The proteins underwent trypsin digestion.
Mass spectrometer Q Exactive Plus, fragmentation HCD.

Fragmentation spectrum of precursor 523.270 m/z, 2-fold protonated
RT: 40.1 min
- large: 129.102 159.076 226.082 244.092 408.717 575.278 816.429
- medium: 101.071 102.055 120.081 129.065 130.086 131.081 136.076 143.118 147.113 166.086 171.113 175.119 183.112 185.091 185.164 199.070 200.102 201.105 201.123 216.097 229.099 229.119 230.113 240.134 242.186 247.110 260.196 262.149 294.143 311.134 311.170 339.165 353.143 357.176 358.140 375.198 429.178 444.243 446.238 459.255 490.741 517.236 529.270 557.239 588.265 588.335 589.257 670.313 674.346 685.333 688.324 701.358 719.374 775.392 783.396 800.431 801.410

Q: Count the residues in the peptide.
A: Peptide length = 10 residues.

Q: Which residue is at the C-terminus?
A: Leucine or isoleucine (L/I)

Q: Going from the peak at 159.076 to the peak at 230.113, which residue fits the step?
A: Here the gap is 71.037, a match for alanine (A) with its residue mass of 71.037.

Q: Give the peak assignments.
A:
imm Q	101.071
imm E	102.055
a2	131.081
b2	159.076
b3	230.113
y2-H2O	242.186
y2	260.196
int. PME	358.140
y7++	408.717
int. APME	429.178
int. PMEAQ	557.239
y5	588.335
int. PMEAQK	685.333
y6-H2O	701.358
y6	719.374
y7	816.429

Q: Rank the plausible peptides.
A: TGAPMEAQKL (confidence 99%)

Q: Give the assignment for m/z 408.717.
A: The ion y7++ accounts for m/z 408.717: the last 7 residues (PMEAQKL), charge 2+.